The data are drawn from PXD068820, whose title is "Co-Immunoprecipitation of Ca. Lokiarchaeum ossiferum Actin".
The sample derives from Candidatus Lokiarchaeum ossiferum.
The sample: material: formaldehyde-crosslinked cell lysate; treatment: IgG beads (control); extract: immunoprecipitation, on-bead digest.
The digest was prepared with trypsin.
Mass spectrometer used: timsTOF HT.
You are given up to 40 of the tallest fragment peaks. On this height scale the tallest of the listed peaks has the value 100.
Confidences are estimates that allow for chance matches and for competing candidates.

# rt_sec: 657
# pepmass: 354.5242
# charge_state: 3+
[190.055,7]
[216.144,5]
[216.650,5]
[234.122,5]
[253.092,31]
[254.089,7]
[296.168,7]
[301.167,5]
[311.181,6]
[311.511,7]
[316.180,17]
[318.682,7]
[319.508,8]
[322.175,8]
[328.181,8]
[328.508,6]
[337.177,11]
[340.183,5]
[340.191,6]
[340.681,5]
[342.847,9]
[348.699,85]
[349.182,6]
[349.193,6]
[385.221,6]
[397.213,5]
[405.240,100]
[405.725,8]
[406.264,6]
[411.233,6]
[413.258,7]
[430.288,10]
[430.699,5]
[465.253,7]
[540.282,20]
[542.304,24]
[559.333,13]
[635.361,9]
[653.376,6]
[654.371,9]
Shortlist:
* DHLHEVRR | 0.99
Modified residues: none
Elemental formula: C44H72N18O13
Theoretical neutral mass: 1060.5526 Da
Intensity explained: 59%
Cleavages seen: 5 of 7
Order not fixed by the main ion series: V6-R8
Fragment annotation:
b2: 253.092
y7^3: 316.180
y5-NH3^2: 340.183
y5^2: 348.699
internal EVR: 385.221
y6^2: 405.240
y3-NH3: 413.258
y3: 430.288
y7-NH3^2: 465.253
y4-NH3: 542.304
y4: 559.333